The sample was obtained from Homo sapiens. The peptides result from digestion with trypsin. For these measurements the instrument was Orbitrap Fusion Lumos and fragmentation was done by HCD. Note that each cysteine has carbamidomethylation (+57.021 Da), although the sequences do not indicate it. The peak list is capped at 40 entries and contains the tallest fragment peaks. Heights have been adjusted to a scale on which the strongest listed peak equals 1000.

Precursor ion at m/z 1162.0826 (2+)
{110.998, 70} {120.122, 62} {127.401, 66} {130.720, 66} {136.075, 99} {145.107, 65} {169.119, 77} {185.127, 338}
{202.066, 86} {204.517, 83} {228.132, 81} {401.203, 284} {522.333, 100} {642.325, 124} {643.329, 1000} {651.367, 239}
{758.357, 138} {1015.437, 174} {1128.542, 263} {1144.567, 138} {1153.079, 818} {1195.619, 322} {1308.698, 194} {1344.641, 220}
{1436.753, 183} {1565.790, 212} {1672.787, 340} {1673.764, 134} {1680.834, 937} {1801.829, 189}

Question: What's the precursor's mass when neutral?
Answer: From (m/z − 1.00728) × 2 we get 2322.151 Da.

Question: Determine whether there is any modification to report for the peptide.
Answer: Yes. What should be reported: a heavy SILAC label on R2 and a heavy SILAC label on R19.

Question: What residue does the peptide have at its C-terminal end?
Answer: That is arginine (R).

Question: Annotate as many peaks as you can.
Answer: {"185.127": "y1+ +R[Label:13C(6)15N(4)]", "401.203": "y3+ +SE", "643.329": "y5+ +LE", "758.357": "y6+ +D", "1015.437": "y8+ +QE", "1128.542": "y9+ +L", "1672.787": "y14+", "1801.829": "y15+ +E", "522.333": "b4+", "651.367": "b5+ +E", "1195.619": "b10+", "1308.698": "b11+ +L", "1436.753": "b12+ +Q", "1565.790": "b13+ +E", "1680.834": "b14+ +D", "1153.079": "precursor-H2O++"}

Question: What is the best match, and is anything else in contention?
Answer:
  IR[Label:13C(6)15N(4)]ELESQISELQEDLESER[Label:13C(6)15N(4)]	0.99

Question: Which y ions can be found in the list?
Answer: y1, y3, y5, y6, y8, y9, y14 and y15.

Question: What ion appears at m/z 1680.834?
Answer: The identity of the m/z 1680.834 peak is b14+: the first 14 residues (IRELESQISELQED), charge 1+.